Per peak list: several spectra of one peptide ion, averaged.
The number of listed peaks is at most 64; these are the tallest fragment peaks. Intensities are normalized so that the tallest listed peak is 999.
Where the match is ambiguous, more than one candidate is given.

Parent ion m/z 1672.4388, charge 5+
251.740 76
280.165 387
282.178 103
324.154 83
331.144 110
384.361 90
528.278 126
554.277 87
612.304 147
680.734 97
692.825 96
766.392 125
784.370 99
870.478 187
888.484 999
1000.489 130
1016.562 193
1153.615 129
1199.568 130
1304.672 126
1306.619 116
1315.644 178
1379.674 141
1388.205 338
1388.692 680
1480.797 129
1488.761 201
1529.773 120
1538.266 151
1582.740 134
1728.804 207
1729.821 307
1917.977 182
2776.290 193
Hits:
#1 STSGGTAALGC(+57.02)LVKDYFPEPVTVSWNSGALTSGVHTFPAVLQSSGLYSLSSVVTVPSSSLGTQTYIC(+57.02)NVNHKPSNTKVDK (possible, 60%)
Annotation:
251.740 76 n/a
280.165 387 n/a
282.178 103 n/a
324.154 83 internal PEP
331.144 110 internal LGC(+57.02)
384.361 90 n/a
528.278 126 internal PSNTK
554.277 87 n/a
612.304 147 n/a
680.734 97 n/a
692.825 96 n/a
766.392 125 n/a
784.370 99 n/a
870.478 187 y8-H2O
888.484 999 y8
1000.489 130 y17-H2O++
1016.562 193 y9
1153.615 129 y10
1199.568 130 n/a
1304.672 126 n/a
1306.619 116 n/a
1315.644 178 n/a
1379.674 141 y25-NH3++
1388.205 338 y25++
1388.692 680 y25++ M+1
1480.797 129 y13
1488.761 201 n/a
1529.773 120 n/a
1538.266 151 n/a
1582.740 134 n/a
1728.804 207 b17
1729.821 307 b17 M+1
1917.977 182 n/a
2776.290 193 n/a

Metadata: How were the ions fragmented? By HCD.